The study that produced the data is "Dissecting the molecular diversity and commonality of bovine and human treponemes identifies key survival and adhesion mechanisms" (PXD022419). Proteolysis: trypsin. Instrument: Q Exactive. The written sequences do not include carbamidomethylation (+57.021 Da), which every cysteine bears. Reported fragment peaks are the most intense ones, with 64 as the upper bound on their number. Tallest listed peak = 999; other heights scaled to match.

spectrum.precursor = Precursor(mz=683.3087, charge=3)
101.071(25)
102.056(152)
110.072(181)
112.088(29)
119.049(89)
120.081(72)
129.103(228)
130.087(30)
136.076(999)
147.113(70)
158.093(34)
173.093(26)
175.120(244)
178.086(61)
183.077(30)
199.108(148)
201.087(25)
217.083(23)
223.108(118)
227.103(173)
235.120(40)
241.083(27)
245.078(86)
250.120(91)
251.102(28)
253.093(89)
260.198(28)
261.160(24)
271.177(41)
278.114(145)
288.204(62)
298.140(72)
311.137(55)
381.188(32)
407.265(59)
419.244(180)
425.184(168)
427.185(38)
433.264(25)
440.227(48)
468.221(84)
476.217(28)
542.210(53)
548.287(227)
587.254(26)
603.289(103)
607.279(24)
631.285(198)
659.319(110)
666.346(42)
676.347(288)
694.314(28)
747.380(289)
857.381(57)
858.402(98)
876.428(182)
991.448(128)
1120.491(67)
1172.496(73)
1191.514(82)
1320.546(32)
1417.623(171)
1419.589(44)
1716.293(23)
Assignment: YSKDHPEAEDEAQEMLR [99%]
Mods: none
Chemical formula: C85H130N24O33S
Measured neutral mass: 2046.904 Da
Stretches of unproven order: Y1-S2, K3-H5, P6-E7
Annotated peaks:
* 101.07 = Imm-Q
* 102.06 = Imm-E
* 110.07 = Imm-H
* 112.09 = Imm-R-NH3
* 136.08 = Imm-Y
* 158.09 = y1-NH3
* 173.09 = int(EA-CO)
* 175.12 = y1
* 183.08 = int(EA-H2O)
* 199.11 = int(PE-CO)
* 201.09 = int(EA)
* 217.08 = int(ED-CO)
* 223.11 = a2
* 227.10 = int(PE)
* 235.12 = int(HP)
* 245.08 = int(ED)
* 251.10 = b2
* 253.09 = int(DH)
* 271.18 = y2-NH3
* 288.20 = y2
* 298.14 = int(PEA)
* 381.19 = int(KDH)
* 419.24 = y3
* 427.19 = int(PEAE)
* 468.22 = int(SKDH)
* 476.22 = b4-H2O
* 542.21 = int(PEAED)
* 548.29 = y4
* 587.25 = y10-H2O 2+
* 603.29 = a5
* 631.29 = b5
* 659.32 = y5-NH3
* 676.35 = y5
* 747.38 = y6
* 857.38 = b7
* 858.40 = y7-H2O
* 876.43 = y7
* 991.45 = y8
* 1120.49 = y9
* 1172.50 = b10
* 1191.51 = y10
* 1417.62 = y12